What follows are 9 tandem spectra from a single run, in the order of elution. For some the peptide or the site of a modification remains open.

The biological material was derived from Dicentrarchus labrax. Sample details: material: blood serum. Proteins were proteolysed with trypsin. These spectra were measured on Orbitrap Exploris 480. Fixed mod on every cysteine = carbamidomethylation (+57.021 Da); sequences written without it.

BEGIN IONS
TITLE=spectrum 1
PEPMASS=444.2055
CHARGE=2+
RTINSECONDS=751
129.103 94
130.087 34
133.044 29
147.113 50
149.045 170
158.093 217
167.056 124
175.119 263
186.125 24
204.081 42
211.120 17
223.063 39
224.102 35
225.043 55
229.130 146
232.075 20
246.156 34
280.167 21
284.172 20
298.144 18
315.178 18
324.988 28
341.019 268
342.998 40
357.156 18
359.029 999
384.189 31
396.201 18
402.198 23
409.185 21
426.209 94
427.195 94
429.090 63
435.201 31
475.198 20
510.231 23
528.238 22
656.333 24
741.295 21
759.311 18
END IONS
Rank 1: CAKDEHK (leaning, 75%)
Fragment assignments: y(1)-H2O = 129.10; y(1) = 147.11; a(2) = 204.08; y(1)-NH3 = 130.09; prec-H2O²⁺ = 435.20; a(1) = 133.04; y(5) = 656.33; y(4)-H2O = 510.23; y(4) = 528.24; b(6) = 741.30; y(2) = 284.17; b(2) = 232.08; b(4) = 475.20

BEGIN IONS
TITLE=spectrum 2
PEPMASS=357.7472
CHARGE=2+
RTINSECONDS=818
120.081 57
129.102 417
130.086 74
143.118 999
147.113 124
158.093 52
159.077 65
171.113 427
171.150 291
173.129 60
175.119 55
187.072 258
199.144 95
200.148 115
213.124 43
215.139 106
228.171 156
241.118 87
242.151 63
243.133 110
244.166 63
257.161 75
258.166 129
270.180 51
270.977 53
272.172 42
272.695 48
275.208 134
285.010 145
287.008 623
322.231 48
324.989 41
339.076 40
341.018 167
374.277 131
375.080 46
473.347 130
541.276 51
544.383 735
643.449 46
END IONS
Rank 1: AVAVVKK (confident, 99%)
Fragment assignments: a(2) = 143.12; y(5) = 544.38; b(2) = 171.11; y(1)-H2O = 129.10; int(VV-CO) = 171.15; int(VK) = 228.17; y(2) = 275.21; y(3) = 374.28; y(4) = 473.35; y(1) = 147.11; int(VV) = 199.14; y(1)-NH3 = 130.09; b(3) = 242.15; int(VAV) = 270.18; y(6)²⁺ = 322.23; y(5)²⁺ = 272.70; y(6) = 643.45

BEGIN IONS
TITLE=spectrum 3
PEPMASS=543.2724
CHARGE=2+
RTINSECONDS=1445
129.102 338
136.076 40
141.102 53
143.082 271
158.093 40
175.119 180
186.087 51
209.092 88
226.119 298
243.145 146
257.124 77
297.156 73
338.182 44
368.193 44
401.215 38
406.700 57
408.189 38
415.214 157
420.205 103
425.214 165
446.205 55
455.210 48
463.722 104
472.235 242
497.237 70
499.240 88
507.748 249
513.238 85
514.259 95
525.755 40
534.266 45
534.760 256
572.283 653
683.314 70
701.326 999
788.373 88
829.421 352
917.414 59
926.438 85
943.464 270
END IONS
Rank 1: AANKEFSYR (confident, 99%)
Fragment assignments: y(5) = 701.33; y(4) = 572.28; y(6) = 829.42; b(2) = 143.08; y(7) = 943.46; prec-NH3²⁺ = 534.76; y(7)²⁺ = 472.24; y(1) = 175.12; y(3) = 425.21; y(6)²⁺ = 415.21; int(NK) = 243.15; y(7)-NH3²⁺ = 463.72; b(5) = 514.26; y(8)-NH3²⁺ = 499.24; y(7)-NH3 = 926.44; b(3) = 257.12; b(5)-NH3 = 497.24; y(5)-H2O = 683.31; y(6)-NH3²⁺ = 406.70; int(AN) = 186.09; prec-H2O²⁺ = 534.27; b(4)-NH3 = 368.19; y(2) = 338.18; y(1)-NH3 = 158.09; Y immonium = 136.08; y(3)-NH3 = 408.19

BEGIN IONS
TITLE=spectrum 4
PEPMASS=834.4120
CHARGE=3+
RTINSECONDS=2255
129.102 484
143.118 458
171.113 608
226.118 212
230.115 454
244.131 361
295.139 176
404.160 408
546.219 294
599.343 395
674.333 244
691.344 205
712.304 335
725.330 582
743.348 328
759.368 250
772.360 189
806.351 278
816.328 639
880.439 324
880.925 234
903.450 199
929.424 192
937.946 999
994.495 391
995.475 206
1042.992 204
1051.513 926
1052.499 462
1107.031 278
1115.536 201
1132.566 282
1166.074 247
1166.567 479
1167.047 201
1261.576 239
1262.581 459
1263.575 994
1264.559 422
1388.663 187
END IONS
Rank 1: VATQNIN(+0.98)ELEQQTQTQQRENK (leaning, 75%); or VATQNINELEQQ(+0.98)TQTQQRENK (doubtful, 10%); or VATQNINELEQ(+0.98)QTQTQQRENK (doubtful, 5%)
Fragment assignments under the best match: y(15)²⁺ = 937.95; y(17)²⁺ = 1051.51; b(2) = 171.11; y(1)-H2O = 129.10; y(19)²⁺ M+1 = 1166.57; a(2) = 143.12; int(TQ) = 230.12; y(16)²⁺ = 994.50; y(2)-NH3 = 244.13; y(14)²⁺ = 880.44; y(9) = 1132.57; y(18)-NH3²⁺ = 1107.03; y(12)²⁺ = 759.37; y(19)²⁺ = 1166.07; y(17)-NH3²⁺ = 1042.99; y(18)²⁺ = 1115.54; y(7) = 903.45; y(15)-NH3²⁺ = 929.42; y(11) = 1388.66

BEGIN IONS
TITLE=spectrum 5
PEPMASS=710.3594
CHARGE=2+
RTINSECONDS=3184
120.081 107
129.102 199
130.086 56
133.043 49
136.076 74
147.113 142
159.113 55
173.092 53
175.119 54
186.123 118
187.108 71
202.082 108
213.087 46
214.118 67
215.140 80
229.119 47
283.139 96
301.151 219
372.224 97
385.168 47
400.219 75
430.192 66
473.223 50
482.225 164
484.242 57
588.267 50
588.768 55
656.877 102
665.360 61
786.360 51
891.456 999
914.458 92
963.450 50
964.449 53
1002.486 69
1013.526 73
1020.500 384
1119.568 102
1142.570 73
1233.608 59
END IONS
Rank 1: VSNVQ(+0.98)PEEITFR (confident, 99%)
Fragment assignments: y(7) = 891.46; y(8) = 1020.50; b(3) = 301.15; int(NV-CO) = 186.12; int(SN) = 202.08; F immonium = 120.08; y(9) = 1119.57; a(4) = 372.22; b(3)-H2O = 283.14; int(IT) = 215.14; b(4) = 400.22; b(2) = 187.11; y(8)-H2O = 1002.49; int(NV) = 214.12; int(SNVQ(+0.98)) = 430.19; y(5) = 665.36; y(10) = 1233.61; a(2) = 159.11; y(1) = 175.12; int(EEIT) = 473.22; int(VQ(+0.98)) = 229.12

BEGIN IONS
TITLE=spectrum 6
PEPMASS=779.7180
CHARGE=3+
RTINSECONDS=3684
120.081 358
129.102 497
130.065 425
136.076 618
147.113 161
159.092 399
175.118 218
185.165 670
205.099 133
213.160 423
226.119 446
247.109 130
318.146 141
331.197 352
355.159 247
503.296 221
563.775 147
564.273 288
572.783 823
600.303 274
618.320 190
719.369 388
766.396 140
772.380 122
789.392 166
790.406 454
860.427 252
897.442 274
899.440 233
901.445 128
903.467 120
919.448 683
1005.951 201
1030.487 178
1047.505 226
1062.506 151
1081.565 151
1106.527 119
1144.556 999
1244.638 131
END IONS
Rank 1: IVIGETDYNSYAIMYYHKR with an M+1 precursor (fairly confident, 90%)
Fragment assignments: a(2) = 185.17; Y immonium = 136.08; b(2) = 213.16; y(6) = 897.44; y(1) = 175.12; y(16)²⁺ = 1005.95; y(17)²⁺ = 1062.51; y(8) = 1081.57; y(5) = 766.40; y(9) = 1244.64

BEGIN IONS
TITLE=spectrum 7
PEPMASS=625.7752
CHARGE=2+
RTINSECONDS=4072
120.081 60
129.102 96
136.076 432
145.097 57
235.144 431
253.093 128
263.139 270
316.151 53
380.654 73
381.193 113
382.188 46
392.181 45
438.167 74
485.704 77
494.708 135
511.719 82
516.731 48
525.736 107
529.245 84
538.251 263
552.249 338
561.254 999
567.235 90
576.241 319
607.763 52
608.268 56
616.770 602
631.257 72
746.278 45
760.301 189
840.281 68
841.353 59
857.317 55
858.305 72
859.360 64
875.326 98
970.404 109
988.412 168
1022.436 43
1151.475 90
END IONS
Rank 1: unassigned

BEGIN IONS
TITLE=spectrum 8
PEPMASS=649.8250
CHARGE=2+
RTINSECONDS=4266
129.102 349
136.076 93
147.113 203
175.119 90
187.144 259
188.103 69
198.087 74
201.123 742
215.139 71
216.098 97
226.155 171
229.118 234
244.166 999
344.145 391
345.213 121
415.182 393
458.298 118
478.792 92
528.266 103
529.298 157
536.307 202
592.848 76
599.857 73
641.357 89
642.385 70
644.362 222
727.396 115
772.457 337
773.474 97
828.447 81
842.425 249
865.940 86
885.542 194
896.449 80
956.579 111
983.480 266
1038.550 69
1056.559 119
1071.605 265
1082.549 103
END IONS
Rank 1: NTVSGMCLIFR with an M+1 precursor (fairly confident, 85%)
Fragment assignments: y(8) = 983.48; y(9) = 1082.55; b(2) = 216.10; y(1) = 175.12; y(7) = 896.45; b(2)-H2O = 198.09; a(2) = 188.10

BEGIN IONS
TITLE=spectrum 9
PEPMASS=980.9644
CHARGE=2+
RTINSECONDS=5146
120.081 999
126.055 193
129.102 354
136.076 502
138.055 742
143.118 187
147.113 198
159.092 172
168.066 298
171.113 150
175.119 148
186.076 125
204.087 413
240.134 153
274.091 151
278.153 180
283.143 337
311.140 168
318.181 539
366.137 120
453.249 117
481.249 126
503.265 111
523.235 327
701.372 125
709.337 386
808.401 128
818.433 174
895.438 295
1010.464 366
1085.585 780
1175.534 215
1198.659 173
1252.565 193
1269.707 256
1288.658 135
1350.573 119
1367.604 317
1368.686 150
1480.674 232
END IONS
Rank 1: GIFYLDNQN(+0.98)SVSVNMMK (confident, 98%)
Fragment assignments: F immonium = 120.08; b(3) = 318.18; Y immonium = 136.08; y(6) = 709.34; y(9) = 1010.46; y(1)-H2O = 129.10; int(FY-CO) = 283.14; y(4) = 523.24; y(12) = 1367.60; y(8) = 895.44; y(13) = 1480.67; y(1) = 147.11; a(2) = 143.12; y(2) = 278.15; int(FY) = 311.14; b(2) = 171.11; y(7) = 808.40; b(4) = 481.25; y(12)-NH3 = 1350.57; a(4) = 453.25